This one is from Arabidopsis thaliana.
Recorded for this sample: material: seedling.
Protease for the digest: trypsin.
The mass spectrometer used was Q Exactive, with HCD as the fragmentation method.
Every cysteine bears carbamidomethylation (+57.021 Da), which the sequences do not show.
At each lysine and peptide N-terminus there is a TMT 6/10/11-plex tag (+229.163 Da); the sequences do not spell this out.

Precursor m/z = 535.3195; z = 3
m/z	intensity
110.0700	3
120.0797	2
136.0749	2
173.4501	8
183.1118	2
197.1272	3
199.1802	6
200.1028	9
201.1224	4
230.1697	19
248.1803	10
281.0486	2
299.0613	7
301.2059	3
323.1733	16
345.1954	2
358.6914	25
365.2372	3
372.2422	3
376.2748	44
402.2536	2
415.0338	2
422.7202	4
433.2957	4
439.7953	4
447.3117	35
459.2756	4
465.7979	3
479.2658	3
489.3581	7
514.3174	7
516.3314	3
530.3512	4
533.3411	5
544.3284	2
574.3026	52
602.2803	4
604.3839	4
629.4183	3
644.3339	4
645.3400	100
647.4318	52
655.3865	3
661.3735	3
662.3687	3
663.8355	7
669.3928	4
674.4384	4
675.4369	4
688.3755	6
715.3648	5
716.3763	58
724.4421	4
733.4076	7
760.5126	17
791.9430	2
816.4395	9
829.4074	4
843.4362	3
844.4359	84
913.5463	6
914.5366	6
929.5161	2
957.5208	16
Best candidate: AASDAAQLISAK
Probability correct: 99%
Mods: only the fixed ones
Elemental formula: C64[13C]8H124N16[15N]2O22
Theoretical neutral mass: 1602.9347 Da
Matched intensity: 70%
Bond coverage: 10 of 11
Measured neutral mass: 1602.937 Da
Peptide ends: one end was not made by the enzyme
Stretches of unproven order: I9-S10
Annotated peaks: 183.1118 = internal IS-H2O; 200.1028 = internal AQ; 201.1224 = internal IS; 230.1697 = cleaved tag; 301.2059 = b1; 372.2422 = b2; 376.2748 = y1; 447.3117 = y2; 459.2756 = b3; 516.3314 = y3-H2O; 574.3026 = b4; 629.4183 = y4-H2O; 645.3400 = b5; 647.4318 = y4; 716.3763 = b6; 760.5126 = y5; 816.4395 = a7; 844.4359 = b7; 957.5208 = b8